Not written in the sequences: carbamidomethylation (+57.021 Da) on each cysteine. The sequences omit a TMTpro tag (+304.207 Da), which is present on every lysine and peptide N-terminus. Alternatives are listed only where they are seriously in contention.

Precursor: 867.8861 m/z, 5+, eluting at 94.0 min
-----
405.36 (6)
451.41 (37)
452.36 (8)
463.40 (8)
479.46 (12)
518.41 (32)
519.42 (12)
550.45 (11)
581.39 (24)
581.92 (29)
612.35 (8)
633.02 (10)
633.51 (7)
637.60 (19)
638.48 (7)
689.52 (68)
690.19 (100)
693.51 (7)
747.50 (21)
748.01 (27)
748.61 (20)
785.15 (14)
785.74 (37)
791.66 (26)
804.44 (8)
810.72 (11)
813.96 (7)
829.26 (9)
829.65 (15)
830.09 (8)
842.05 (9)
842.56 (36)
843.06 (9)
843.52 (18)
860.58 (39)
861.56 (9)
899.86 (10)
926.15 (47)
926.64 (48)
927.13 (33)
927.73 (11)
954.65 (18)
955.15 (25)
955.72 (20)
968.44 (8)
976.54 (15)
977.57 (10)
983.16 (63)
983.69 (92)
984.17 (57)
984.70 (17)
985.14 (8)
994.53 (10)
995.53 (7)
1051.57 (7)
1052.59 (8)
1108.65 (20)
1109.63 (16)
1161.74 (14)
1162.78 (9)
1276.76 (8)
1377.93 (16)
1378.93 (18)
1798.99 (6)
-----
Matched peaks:
m/z 451.41: y1
m/z 550.45: y2
m/z 637.60: y3
m/z 405.36: y5^2
m/z 1161.74: y9
m/z 581.39: y9^2
m/z 842.05: y14^2
m/z 926.15: y16^2
m/z 954.65: y17^2
m/z 983.16: y18^2
m/z 463.40: b2
m/z 860.58: b6
m/z 479.46: b7^2
m/z 633.02: b10^2
m/z 1377.93: b11
m/z 689.52: b11^2
m/z 791.66: y5-H2O
m/z 452.36: y1 iso1
m/z 638.48: y3 iso1
m/z 861.56: b6 iso1
m/z 1162.78: y9 iso1
Best match: ASPATQPPPLLPPSATGPDATVGGPAPTPLLPPSATASVK
Reliability: good, 90%
Other contenders: -
Formula: C184[13C]14H322N44[15N]4O59 | Calculated monoisotopic mass: 4334.4023 Da | Error: -1.9 ppm | Bond coverage: 14 of 39 | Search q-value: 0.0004 | From protein: KH domain-containing, RNA-binding, signal transduction-associated protein 1 (KHDRBS1, Q07666) | Protein positions: 57-96 | Precursor neutral mass: 4334.394 Da

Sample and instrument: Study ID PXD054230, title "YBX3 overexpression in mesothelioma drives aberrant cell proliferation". The sample comes from Homo sapiens. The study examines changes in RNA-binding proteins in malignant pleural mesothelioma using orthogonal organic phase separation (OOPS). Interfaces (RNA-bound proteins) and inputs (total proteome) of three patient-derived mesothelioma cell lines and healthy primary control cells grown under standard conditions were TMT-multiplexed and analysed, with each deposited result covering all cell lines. Sample conditions: material: cultured cells; extract: OOPS interface (RNA-bound proteins); mixed conditions: mesothelioma patient-derived cell lines 7T, 8T, 13T and healthy primary control cells. The protein sample was treated with trypsin for digestion. Instrument used: Orbitrap Fusion Lumos. Fragmentation used: CID. Fragment masses are of low resolution, good to about 0.5 m/z.